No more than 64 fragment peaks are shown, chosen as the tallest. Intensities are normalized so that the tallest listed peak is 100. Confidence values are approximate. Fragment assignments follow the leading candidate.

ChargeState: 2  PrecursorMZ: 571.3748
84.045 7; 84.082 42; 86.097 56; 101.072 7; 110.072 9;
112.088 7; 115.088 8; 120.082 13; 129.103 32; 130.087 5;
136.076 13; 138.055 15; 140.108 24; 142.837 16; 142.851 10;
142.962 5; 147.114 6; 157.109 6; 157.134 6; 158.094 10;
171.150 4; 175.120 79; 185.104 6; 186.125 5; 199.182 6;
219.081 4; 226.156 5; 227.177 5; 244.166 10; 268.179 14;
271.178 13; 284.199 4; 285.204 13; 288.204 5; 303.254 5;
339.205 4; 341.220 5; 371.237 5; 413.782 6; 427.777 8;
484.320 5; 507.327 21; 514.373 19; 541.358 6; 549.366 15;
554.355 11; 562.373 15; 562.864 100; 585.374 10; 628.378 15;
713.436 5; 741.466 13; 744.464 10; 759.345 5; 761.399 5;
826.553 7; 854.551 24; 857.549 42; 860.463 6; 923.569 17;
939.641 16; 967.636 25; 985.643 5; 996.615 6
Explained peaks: 175.120 = y1 +R | 288.204 = y2 +L | 514.373 = y4 +LL | 744.464 = y6 +TE | 857.549 = y7 +L | 507.327 = y8(2+) +R | 285.204 = b2 +KR | 628.378 = b5 +LTE | 741.466 = b6 +L | 371.237 = b6(2+) | 854.551 = b7 +L | 427.777 = b7(2+) | 967.636 = b8 +L | 484.320 = b8(2+) | 157.109 = y1-18 | 158.094 = y1-17 | 271.178 = y2-17 | 996.615 = y8-17 | 268.179 = b2-17 | 826.553 = a7 | 939.641 = a8 | 562.373 = parent-18(2+) | 562.864 = parent-17(2+) | 199.182 = internal LL-28 | 227.177 = internal LL | 84.045 = imm. E-18 | 84.082 = imm. K-17 | 86.097 = imm. L/I | 112.088 = imm. R-17
Suggested sequence: KRLTELLLR
Confidence: very high, 99%
Elemental formula: C51H96N16O13
Theoretical neutral mass: 1140.7343 Da
Intensity explained: 66%
Bond coverage: 7 of 8
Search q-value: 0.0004
Neutral mass: 1140.735 Da
Stretches of unproven order: T4-E5

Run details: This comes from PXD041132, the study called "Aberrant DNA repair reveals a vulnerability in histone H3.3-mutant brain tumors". Sample organism: Homo sapiens. The study asks how pediatric glioma histone H3.3 mutations (K27M, G34R, G34V) affect histone modifications alongside aberrant DNA repair. U2OS cells expressing SNAP-tagged wild-type or mutant H3.3 were extracted, and histone bands were profiled for post-translational modifications by label-free LC-MS/MS, with solvent blanks included. Experimental condition: strain: U2OS; material: cells (histone gel bands from total extract). Cleaved with trypsin. Instrument: Q Exactive HF (fragmentation by HCD).